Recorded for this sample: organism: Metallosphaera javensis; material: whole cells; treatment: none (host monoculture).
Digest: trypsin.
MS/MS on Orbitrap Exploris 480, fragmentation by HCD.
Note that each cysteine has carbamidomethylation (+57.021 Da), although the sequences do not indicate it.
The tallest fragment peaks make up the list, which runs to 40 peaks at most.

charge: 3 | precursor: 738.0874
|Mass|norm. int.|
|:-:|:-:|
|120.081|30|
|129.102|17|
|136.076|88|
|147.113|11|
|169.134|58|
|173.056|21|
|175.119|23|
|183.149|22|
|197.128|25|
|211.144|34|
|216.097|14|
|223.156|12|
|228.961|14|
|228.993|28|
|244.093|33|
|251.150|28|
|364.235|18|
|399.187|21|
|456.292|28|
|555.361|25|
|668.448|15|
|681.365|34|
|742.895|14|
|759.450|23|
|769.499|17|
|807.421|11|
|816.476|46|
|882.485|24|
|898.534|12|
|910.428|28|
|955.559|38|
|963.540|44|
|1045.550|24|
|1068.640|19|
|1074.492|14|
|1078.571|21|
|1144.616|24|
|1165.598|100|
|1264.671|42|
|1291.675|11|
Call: LLHLGYNAYVLGETIVPAIR - 99%
Molecular formula: C104H166N26O27; Theoretical neutral mass: 2211.2416 Da; Mass error: -0.5 ppm; Share of listed intensity explained: 32%; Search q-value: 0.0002; Neutral mass: 2211.240 Da; Residues the ladder does not order: L1-H3, L4-A8, P17-I19
Assignments: imm(Y) (136.08), y1 (175.12), b3 (364.24), y4 (456.29), y5 (555.36), y6 (668.45), y7 (769.50), b8 (882.49), y8 (898.53), y9 (955.56), b9 (1045.55), y10 (1068.64), b10 (1144.62)